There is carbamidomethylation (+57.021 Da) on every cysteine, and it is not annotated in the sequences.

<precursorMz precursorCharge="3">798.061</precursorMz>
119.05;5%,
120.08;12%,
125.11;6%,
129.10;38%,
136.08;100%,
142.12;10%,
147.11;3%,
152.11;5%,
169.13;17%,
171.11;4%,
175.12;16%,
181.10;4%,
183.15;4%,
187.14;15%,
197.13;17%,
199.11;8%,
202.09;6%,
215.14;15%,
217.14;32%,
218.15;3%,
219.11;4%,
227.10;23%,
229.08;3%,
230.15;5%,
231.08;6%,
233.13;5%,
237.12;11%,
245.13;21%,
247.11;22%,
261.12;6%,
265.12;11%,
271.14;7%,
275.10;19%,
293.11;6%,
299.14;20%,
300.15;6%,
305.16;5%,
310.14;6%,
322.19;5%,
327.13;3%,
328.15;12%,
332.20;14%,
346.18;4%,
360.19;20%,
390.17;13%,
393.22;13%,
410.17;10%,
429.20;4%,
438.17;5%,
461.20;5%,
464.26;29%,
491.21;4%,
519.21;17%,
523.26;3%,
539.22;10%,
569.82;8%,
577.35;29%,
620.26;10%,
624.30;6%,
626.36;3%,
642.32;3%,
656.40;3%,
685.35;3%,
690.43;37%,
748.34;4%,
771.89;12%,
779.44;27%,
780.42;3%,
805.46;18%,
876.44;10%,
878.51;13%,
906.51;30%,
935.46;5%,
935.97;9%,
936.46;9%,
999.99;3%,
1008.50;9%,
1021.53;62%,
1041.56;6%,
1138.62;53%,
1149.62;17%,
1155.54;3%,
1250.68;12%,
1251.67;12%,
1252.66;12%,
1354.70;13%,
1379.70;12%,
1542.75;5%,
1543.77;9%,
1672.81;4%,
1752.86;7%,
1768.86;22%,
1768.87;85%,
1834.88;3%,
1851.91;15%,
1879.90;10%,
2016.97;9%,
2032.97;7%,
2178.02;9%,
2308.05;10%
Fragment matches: {"175.12": "y1", "322.19": "y2", "393.22": "y3", "464.26": "y4", "577.35": "y5", "690.43": "y6", "805.46": "y7", "906.51": "y8", "1021.53": "y9", "1149.62": "y10", "1250.68": "y11", "1379.70": "y12", "771.89": "y13(2+)", "1768.87": "y15", "1851.91": "y16", "2178.02": "y18", "215.14": "b2", "624.30": "b5", "305.16": "y2-NH3", "1834.88": "y16-NH3", "197.13": "b2-H2O", "360.19": "b3-H2O", "523.26": "b4-H2O", "187.14": "a2", "181.10": "T[Dehydrated]P internal", "199.11": "PE-CO internal", "219.11": "AF internal", "227.10": "PE internal", "230.15": "TK internal", "237.12": "TY-CO internal", "247.11": "YT[Dehydrated] internal", "265.12": "TY internal", "275.10": "EY-H2O internal", "293.11": "EY internal", "299.14": "YY-CO internal", "310.14": "T[Dehydrated]PE internal", "327.13": "YY internal", "390.17": "PEY internal", "410.17": "YYT[Dehydrated] internal", "519.21": "PEYE internal", "620.26": "PEYET internal", "120.08": "immonium F", "136.08": "immonium Y"}
Best hit: LTYYT[Dehydrated]PEYETKDTDILAAFR
Estimated probability: 55%
Other candidates: LT[Dehydrated]YYTPEYETKDTDILAAFR, probability 15%
The doubt is over which residue is modified.
Precursor neutral mass: 2391.161 Da

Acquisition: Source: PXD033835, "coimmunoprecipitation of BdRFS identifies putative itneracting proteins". The material is from Brachypodium distachyon. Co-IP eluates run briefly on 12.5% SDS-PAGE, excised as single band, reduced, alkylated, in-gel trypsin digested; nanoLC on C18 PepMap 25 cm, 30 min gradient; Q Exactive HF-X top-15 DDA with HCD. The proteins had been digested by trypsin. Peaks come from MaxQuant's processed lists, in which most multiply charged fragments are given as 1+.